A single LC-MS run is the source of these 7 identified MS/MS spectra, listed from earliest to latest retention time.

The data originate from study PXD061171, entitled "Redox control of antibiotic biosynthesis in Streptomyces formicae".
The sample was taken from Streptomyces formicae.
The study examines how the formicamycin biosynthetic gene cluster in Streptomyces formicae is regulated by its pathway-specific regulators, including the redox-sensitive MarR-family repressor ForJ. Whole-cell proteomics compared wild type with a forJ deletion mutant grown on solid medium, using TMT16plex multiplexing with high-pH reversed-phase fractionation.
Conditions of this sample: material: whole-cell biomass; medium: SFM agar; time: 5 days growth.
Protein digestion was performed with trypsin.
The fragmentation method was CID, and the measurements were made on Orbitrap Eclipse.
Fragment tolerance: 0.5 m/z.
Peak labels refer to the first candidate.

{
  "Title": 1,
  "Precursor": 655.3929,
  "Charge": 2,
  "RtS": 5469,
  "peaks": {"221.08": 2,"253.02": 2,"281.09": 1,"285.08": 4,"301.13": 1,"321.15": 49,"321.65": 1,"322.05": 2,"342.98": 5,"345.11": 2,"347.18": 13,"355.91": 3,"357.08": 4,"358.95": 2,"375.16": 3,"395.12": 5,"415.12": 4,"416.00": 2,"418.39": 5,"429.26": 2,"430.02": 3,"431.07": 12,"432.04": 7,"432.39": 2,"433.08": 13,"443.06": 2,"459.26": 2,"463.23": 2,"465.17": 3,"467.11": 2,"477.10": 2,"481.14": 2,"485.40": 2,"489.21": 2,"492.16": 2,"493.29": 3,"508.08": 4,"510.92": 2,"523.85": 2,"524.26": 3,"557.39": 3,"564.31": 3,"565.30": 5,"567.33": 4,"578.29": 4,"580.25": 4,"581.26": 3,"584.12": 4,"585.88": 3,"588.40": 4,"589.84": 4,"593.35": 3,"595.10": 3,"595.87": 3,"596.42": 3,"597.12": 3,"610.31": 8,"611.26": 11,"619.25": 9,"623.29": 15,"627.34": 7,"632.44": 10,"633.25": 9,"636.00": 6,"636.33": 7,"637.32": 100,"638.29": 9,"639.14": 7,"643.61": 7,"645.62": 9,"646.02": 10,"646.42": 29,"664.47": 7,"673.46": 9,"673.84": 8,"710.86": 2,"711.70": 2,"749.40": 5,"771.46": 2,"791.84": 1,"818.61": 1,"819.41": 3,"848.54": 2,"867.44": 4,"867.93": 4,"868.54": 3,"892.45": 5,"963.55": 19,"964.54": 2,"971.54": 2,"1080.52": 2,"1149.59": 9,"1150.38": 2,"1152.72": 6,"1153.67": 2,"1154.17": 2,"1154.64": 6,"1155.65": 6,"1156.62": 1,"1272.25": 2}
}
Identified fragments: y3 +TAR (347.18) | y8 (892.45) | b1 +[TMTpro]-L (418.39) | b2 +F (565.30) | b3 +A (636.33) | b4 +L (749.40) | b5 +V (848.54) | b6 +D (963.55) | precursor-H2O^2 (646.42) | b6 13C (964.54)
Likeliest peptide: [TMTpro]-LFALVDTAR
Chance of being right: 90%
Mods: a TMTpro tag on the N-terminus
Taxon: Streptomyces formicae
Residues the ladder does not order: T7-R9

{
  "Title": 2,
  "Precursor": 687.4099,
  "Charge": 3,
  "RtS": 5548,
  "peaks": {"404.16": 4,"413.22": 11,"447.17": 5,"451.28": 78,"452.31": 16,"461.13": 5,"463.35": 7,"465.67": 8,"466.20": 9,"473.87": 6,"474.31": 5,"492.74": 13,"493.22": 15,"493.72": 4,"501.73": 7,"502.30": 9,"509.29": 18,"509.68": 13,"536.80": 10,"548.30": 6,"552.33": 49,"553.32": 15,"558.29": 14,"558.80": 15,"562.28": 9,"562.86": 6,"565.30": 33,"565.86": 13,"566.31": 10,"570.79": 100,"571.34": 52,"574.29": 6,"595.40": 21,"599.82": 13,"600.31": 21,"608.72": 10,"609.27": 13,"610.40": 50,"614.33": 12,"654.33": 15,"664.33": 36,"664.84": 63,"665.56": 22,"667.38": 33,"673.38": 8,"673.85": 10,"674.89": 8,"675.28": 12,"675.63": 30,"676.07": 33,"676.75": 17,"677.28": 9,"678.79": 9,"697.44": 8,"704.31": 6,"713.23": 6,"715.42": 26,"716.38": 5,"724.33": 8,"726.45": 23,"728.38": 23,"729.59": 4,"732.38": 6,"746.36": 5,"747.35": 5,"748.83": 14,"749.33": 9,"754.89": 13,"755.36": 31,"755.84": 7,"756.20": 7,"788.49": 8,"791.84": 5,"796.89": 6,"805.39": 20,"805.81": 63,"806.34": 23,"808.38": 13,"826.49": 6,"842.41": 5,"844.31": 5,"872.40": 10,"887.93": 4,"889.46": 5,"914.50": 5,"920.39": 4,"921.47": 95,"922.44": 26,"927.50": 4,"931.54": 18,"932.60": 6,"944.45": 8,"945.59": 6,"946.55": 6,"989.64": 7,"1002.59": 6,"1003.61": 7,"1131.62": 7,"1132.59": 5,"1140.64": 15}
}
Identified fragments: y1 +K[TMTpro] (451.28) | y2 +T (552.33) | y3 +Y (715.42) | y4 +E (844.31) | b5 (788.49) | b6 +T (889.46) | b7 +L (1002.59) | b8^2 +L (558.29) | b11^2 +TEY (755.36) | b12^2 +T (805.81) | y3-H2O (697.44) | y5-H2O (927.50) | b10-H2O^2 (664.33) | y1 13C (452.31) | y2 13C (553.32) | y3 13C (716.38)
Likeliest peptide: [TMTpro]-LTTPATLLTEYTK[TMTpro]
Chance of being right: 90%
Mods: a TMTpro tag on the N-terminus and a TMTpro tag on K13
Taxon: Streptomyces formicae
Residues the ladder does not order: L1-A5

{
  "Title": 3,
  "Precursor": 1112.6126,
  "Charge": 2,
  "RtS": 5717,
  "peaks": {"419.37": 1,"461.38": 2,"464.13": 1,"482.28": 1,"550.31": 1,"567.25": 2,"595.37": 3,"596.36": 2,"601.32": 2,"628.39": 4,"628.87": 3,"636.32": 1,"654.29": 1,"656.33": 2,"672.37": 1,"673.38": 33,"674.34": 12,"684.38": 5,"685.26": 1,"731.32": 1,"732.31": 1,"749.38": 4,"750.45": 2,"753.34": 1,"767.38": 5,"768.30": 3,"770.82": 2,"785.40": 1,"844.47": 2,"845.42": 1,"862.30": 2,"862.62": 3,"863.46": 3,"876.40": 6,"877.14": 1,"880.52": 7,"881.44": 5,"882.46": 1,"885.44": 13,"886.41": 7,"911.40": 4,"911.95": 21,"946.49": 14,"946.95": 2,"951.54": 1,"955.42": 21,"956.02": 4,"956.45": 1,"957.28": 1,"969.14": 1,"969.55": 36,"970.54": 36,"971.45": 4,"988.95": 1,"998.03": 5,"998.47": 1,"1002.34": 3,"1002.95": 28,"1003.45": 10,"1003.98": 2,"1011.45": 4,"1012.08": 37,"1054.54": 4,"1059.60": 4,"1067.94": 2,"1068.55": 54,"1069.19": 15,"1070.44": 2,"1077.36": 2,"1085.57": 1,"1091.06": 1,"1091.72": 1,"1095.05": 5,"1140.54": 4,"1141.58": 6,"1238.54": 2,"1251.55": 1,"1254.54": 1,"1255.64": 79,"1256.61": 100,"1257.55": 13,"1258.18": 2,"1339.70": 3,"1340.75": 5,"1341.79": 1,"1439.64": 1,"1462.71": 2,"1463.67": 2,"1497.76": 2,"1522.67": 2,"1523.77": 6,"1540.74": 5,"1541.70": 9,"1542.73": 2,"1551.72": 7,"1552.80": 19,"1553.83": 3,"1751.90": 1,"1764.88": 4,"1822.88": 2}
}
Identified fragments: y7 (684.38) | y10 +PST (969.55) | y14 (1339.70) | y16 +PD (1551.72) | b1 +[TMTpro]-R (461.38) | b3 +PD (673.38) | b5 +PD (885.44) | b8 +ALA (1140.54) | b9 +D (1255.64) | b12 +PST (1540.74) | b15^2 +PLA (911.95) | b16^2 +S (955.42) | b18^2 +LL (1068.55) | b9-NH3 (1238.54) | b12-H2O (1522.67) | b12-NH3 (1523.77) | b16-NH3^2 or b16-H2O^2 (946.49) | b3 13C (674.34) | y7 13C (685.26) | b5 13C (886.41)
Likeliest peptide: [TMTpro]-RPDPDALADPSTPLASLLA
Chance of being right: 99%
Mods: a TMTpro tag on the N-terminus
Taxon: Streptomyces formicae
Residues the ladder does not order: P2-D3, P4-D5, A6-A8, P10-T12, P13-A15

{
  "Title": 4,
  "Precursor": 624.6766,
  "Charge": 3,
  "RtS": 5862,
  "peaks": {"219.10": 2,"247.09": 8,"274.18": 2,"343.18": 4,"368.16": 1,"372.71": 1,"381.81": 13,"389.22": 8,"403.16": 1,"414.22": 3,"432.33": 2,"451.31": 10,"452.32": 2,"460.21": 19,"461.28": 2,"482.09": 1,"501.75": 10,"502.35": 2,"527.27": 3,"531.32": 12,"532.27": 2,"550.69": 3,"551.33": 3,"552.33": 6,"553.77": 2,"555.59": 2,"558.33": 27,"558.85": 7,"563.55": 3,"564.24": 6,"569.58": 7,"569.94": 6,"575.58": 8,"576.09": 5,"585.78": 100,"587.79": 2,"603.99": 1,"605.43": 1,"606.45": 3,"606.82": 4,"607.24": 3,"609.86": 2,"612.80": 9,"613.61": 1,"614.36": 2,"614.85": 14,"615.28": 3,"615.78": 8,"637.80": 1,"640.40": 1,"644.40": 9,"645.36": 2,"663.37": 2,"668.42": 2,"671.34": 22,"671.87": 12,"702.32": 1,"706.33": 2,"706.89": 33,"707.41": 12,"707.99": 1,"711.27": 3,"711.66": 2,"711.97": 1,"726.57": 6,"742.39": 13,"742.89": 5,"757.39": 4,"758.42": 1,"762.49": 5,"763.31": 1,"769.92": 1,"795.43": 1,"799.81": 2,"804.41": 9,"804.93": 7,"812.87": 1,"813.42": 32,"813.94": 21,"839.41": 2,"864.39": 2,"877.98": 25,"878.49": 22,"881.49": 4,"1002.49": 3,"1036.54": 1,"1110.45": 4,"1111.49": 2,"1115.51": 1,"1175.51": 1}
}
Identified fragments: y3 +DRV (389.22) | y4 +A (460.21) | y5 +A (531.32) | y6 +I (644.40) | y7 +L (757.39) | b3 +[TMTpro]-DGS (564.24) | b4 +F (711.27) | b5 +Q (839.41) | b6 +Y (1002.49) | b6^2 (501.75) | b7^2 +L (558.33) | b8^2 +L (614.85) | b9^2 +I (671.34) | b10^2 +A (706.89) | b11^2 +A (742.39) | b13^2 +DR (877.98) | y4 13C (461.28) | y5 13C (532.27) | y6 13C (645.36) | y7 13C (758.42)
Likeliest peptide: [TMTpro]-DGSFQYLLIAADRV
Chance of being right: 90%
Mods: a TMTpro tag on the N-terminus
Taxon: Streptomyces formicae
Residues the ladder does not order: D1-S3, D12-R13

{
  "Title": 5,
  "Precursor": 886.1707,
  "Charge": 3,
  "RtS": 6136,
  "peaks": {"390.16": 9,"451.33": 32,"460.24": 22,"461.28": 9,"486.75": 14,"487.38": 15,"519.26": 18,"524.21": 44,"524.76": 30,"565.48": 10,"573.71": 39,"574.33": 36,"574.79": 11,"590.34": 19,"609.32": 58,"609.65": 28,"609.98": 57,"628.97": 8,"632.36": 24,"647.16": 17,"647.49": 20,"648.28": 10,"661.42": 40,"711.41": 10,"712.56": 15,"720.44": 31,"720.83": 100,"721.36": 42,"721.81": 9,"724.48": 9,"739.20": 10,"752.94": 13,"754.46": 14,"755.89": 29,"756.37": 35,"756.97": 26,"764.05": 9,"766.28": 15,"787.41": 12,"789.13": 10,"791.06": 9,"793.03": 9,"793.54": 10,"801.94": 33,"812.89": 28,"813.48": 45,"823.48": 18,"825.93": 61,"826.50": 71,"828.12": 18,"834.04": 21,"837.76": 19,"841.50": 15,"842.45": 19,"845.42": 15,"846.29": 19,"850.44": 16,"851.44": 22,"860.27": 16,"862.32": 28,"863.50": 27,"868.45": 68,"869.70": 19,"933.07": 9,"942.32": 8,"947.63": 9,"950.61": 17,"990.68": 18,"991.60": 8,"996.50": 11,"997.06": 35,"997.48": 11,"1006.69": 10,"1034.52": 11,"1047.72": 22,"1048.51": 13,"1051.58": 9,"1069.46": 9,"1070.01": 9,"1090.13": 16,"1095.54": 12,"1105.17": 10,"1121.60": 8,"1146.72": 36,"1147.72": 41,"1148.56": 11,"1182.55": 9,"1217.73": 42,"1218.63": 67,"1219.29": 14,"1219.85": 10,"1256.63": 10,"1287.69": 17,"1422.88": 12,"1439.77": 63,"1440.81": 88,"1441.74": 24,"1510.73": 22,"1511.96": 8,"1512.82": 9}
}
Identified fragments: y3 +TNR (390.16) | y5 +AE (590.34) | y6 +G (647.49) | y14 (1439.77) | y14^2 (720.83) | y15 +A (1510.73) | y15^2 (756.37) | y17^2 +GV (834.04) | b3 +[TMTpro]-TLI (632.36) | b6 +WTA (990.68) | b7 +G (1047.72) | b8 +V (1146.72) | b9 +A (1217.73) | y4 or b2 (519.26) | y21^2 or b19^2 (1069.46) | b6 13C (991.60)
Likeliest peptide: [TMTpro]-TLIWTAGVAPSPLIATLGAETNR
Chance of being right: 90%
Mods: a TMTpro tag on the N-terminus
Taxon: Streptomyces formicae
Residues the ladder does not order: T1-I3, W4-A6, P10-L17, A19-E20, T21-R23

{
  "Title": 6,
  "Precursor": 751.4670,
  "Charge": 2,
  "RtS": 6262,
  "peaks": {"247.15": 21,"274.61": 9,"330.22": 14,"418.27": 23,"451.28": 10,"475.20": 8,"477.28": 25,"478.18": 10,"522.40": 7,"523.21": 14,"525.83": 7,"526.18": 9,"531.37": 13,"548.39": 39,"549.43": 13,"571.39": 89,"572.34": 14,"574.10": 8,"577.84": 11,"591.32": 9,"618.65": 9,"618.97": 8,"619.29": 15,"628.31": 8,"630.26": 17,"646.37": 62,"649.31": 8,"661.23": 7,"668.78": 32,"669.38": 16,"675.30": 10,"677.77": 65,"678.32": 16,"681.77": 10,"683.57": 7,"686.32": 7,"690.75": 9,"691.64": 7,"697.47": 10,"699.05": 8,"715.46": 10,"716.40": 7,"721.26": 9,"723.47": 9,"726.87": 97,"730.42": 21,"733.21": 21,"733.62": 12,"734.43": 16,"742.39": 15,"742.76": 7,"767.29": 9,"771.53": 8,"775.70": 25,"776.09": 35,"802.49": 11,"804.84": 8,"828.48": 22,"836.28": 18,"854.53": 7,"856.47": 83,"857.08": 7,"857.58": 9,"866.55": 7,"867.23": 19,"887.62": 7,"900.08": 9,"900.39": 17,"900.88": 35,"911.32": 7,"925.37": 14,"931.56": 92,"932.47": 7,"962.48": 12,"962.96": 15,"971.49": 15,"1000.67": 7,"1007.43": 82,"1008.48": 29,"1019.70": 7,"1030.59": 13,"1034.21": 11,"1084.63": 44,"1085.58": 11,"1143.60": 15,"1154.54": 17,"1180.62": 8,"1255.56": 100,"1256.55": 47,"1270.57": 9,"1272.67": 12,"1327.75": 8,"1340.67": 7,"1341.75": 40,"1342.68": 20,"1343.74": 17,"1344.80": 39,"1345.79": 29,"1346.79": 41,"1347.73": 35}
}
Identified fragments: y5 (571.39) | y6 +D (686.32) | y8 +GL (856.47) | y9 +D (971.49) | y10 +L (1084.63) | b1 +[TMTpro]-L (418.27) | b2 +L (531.37) | b3 +D (646.37) | b6 +GLD (931.56) | b7 +V (1030.59) | b8 +L (1143.60) | b10 +IA (1327.75) | y6-NH3 (669.38) | b3-H2O (628.31) | precursor-H2O^2 (742.39) | y5 13C (572.34) | b6 13C (932.47) | y10 13C (1085.58)
Likeliest peptide: [TMTpro]-LLDGLDVLIAR
Chance of being right: 99%
Mods: a TMTpro tag on the N-terminus
Taxon: Streptomyces formicae
Residues the ladder does not order: G4-L5, I9-A10

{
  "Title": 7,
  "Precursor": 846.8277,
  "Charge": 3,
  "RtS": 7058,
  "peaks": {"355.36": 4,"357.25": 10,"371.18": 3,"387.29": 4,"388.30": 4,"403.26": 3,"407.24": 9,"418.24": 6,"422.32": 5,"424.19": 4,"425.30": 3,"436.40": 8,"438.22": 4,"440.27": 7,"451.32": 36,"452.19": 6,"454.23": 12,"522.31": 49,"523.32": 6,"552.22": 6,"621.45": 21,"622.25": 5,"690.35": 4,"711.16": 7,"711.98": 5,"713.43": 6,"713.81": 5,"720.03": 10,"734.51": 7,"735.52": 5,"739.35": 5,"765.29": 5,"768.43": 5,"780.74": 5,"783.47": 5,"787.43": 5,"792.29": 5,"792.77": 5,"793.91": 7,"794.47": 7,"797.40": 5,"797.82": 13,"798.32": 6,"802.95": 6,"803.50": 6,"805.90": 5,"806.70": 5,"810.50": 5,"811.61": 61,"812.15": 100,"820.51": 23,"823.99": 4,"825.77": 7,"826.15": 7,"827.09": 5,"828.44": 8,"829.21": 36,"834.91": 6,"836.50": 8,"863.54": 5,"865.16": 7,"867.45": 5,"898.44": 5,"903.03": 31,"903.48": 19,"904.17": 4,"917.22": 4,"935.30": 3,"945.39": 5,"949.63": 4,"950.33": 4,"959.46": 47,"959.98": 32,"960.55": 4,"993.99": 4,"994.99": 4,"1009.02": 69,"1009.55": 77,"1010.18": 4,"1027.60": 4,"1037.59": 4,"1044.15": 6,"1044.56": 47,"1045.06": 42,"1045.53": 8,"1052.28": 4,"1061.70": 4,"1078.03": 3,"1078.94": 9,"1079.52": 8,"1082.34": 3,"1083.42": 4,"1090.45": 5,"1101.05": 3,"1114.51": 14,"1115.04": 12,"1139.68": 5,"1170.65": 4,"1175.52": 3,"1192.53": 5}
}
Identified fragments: y1 +K[TMTpro] (451.32) | y2 +A (522.31) | y3 +V (621.45) | y4 +L (734.51) | b1 +[TMTpro]-L (418.24) | b5 (836.50) | b15^2 (903.03) | b16^2 +L (959.46) | b17^2 +V (1009.55) | b18^2 +A (1044.56) | y1 13C (452.19) | y2 13C (523.32) | y3 13C (622.25) | y4 13C (735.52)
Likeliest peptide: [TMTpro]-LSALFPEGGEVTVEALVAK[TMTpro]
Chance of being right: 99%
Mods: a TMTpro tag on the N-terminus and a TMTpro tag on K19
Taxon: Streptomyces formicae
Residues the ladder does not order: S2-F5, P6-A15